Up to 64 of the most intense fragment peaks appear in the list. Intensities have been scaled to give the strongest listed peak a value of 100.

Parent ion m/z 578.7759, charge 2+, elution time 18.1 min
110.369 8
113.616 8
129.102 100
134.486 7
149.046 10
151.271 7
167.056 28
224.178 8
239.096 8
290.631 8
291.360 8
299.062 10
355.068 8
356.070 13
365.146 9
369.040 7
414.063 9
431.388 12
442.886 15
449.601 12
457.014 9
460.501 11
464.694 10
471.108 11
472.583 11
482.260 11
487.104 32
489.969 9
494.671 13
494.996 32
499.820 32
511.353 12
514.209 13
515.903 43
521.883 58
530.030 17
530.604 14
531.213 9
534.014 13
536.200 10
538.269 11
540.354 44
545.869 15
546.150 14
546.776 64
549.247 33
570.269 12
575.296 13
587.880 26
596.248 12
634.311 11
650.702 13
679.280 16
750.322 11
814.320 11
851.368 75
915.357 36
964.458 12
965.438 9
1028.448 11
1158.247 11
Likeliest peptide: KLTAM(ox)SSC(cam)SR
How sure: highly likely
Mods: oxidation on M5 and carbamidomethylation on C8; Chemical formula: C44H81N15O17S2; Calculated mass: 1155.5376 Da; Mass error: -0.3 ppm; Intensity explained: 24%; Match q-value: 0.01; Protein: Chromobox protein homolog 2 (CBX2, Q14781)
Assignments: 224.178 [b2-H2O], 546.776 [precursor-CH4SO²⁺], 570.269 [precursor-NH3²⁺], 596.248 [y5], 679.280 [y6-CH4SO], 750.322 [y7-CH4SO], 814.320 [y7], 851.368 [y8-CH4SO], 915.357 [y8], 964.458 [y9-CH4SO], 1028.448 [y9]

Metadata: Origin (species): Homo sapiens. Recorded for this sample: strain: K562; genotype: expressing GFP-RING1B; treatment: vehicle (DMSO); extract: GFP-Trap pull-down. Protease for the digest: trypsin. Instrument: Q Exactive (fragmentation by HCD).